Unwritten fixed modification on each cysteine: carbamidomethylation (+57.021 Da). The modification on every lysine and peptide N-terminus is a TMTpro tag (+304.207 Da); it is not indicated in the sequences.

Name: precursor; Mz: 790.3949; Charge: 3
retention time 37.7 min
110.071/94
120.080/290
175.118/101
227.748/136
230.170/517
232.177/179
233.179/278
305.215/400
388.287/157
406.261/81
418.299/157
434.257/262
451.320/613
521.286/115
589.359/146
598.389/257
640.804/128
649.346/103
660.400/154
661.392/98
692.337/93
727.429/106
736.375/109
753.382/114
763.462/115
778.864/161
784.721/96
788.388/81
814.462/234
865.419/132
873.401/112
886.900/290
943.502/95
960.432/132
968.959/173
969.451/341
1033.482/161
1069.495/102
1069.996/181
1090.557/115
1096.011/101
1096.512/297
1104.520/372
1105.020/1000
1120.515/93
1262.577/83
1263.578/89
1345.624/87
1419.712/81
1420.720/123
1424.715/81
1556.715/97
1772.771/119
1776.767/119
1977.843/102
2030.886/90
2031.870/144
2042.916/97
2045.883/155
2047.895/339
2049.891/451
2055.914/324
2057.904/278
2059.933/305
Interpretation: ESQSEREEFESEFK
Certainty: confident
Modified residues: only the fixed ones
Elemental formula: C90[13C]14H159N21[15N]4O37
Share of listed intensity explained: 26%
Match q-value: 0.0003
From protein: Serine/threonine-protein kinase MRCK alpha (CDC42BPA, Q5VT25)
Protein positions: 749-762
Species: Homo sapiens
Peak annotations:
| m/z | ion |
|---|---|
| 120.08 | immonium F |
| 305.22 | intact tag |
| 406.26 | a1 |
| 434.26 | b1 |
| 451.32 | y1 |
| 521.29 | b2 |
| 598.39 | y2 |
| 649.35 | b3 |
| 727.43 | y3 |
| 736.38 | b4 |
| 784.72 | parent-NH3(3+) |
| 814.46 | y4 |
| 865.42 | b5 |
| 943.50 | y5 |
| 1090.56 | y6 |
| 1262.58 | b8-NH3 |
| 1263.58 | b8-NH3 M+1 |

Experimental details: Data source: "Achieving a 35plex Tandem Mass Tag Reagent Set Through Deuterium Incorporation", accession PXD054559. Origin (species): Homo sapiens. Recorded for this sample: material: cells. Protease: trypsin. Fragmentation technique: HCD.